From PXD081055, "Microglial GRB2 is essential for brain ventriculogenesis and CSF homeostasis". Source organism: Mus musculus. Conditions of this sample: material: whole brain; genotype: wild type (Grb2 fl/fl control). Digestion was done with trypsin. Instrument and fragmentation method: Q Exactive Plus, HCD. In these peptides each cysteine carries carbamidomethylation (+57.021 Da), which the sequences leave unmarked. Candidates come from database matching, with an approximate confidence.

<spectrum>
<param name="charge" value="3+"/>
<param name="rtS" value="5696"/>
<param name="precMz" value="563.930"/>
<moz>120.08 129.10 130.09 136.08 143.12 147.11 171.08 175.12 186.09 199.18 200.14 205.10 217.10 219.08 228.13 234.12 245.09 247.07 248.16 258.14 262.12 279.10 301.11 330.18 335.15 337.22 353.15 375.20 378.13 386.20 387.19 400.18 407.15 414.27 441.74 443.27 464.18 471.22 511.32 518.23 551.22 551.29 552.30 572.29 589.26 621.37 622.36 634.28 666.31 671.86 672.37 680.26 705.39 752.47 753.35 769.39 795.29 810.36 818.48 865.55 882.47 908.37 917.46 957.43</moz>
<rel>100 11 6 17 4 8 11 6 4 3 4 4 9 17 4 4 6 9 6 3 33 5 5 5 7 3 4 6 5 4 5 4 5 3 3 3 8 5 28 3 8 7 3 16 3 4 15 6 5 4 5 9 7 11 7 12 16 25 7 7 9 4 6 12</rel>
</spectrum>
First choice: YDGQVAVFGSDFQEK - 99%
Formula: C76H108N18O26 | Monoisotopic mass: 1688.7682 Da | Share of listed intensity explained: 43% | Protein: Ubiquitin-like modifier-activating enzyme 1 (Uba1, Q02053)
Marked peaks: 120.08 = F immonium; 129.10 = y1-H2O+; 130.09 = y1-NH3+; 136.08 = Y immonium; 147.11 = y1+; 258.14 = y2-H2O+; 279.10 = b2+; 301.11 = internal-DGQ; 375.20 = internal-AVFG; 386.20 = y3-H2O+; 387.19 = y3-NH3+; 400.18 = internal-DGQV; 407.15 = internal-FGSD; 464.18 = b4+; 551.29 = y4+; 634.28 = b6+; 666.31 = y5+; 753.35 = y6+; 810.36 = y7+; 957.43 = y8+